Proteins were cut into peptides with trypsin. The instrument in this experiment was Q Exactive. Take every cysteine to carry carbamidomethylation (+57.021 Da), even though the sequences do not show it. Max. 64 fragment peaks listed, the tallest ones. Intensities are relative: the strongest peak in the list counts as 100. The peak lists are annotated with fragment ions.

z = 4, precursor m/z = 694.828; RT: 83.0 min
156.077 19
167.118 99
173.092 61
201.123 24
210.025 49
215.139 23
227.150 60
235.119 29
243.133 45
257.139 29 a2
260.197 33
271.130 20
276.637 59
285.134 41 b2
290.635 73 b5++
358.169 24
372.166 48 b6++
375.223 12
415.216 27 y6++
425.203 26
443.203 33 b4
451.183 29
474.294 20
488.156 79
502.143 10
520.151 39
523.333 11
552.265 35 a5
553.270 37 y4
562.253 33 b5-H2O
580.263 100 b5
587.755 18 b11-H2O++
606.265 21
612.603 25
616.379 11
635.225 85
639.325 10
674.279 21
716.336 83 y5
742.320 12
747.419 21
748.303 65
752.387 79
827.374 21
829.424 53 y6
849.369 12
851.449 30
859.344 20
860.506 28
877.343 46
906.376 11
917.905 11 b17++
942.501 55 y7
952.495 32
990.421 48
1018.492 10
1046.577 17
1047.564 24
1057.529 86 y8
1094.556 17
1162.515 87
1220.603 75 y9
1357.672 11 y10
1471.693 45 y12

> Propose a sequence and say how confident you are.
HFGTHYFGSGTLGGHYDLLYQYSR
Estimated confidence: very high, 99%